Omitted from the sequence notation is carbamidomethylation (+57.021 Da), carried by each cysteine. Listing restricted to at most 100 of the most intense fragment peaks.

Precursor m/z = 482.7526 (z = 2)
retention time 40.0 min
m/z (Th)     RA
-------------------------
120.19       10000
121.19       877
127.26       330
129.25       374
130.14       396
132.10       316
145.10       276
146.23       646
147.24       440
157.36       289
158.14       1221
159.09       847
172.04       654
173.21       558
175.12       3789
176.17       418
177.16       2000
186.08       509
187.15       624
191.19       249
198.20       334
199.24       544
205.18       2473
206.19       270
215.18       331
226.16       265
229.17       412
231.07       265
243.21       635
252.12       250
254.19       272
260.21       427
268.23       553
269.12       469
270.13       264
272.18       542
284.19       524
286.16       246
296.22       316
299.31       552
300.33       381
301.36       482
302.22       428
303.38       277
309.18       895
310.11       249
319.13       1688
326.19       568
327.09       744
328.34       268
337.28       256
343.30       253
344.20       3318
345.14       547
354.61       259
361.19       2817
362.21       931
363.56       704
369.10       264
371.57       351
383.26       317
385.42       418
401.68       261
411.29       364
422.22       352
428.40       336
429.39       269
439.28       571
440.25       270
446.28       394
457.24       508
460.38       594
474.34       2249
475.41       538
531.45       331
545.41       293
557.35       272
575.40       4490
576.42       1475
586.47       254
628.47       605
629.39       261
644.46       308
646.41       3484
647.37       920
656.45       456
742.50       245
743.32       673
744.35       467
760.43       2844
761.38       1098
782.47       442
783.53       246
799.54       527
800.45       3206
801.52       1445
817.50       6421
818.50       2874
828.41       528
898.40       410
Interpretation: FGNATIWR
Certainty: confident
Modified residues: none
Formula: C45H65N13O11
Error: -2.1 ppm
Intensity explained: 56%
Bonds covered: 7 of 7
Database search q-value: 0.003
Measured neutral mass: 963.491 Da
Stretches of unproven order: none
Fragment annotation:
y1-NH3: 158.14
Imm-W: 159.09
y1: 175.12
a2: 177.16
b2-H2O: 187.15
b2: 205.18
b3: 319.13
y2-NH3: 344.20
y2: 361.19
y2 isotope: 362.21
y3-NH3: 457.24
y3: 474.34
y3 isotope: 475.41
y4-H2O: 557.35
y4: 575.40
y4 isotope: 576.42
y5: 646.41
y5 isotope: 647.37
y6: 760.43
y6 isotope: 761.38
y7-NH3: 800.45
y7-NH3 isotope: 801.52
y7: 817.50
y7 isotope: 818.50

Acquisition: Enzymatic digestion was performed using trypsin. Fragment spectra were generated by HCD and measured on Orbitrap Fusion. Fragment masses are of low resolution, good to about 0.5 m/z.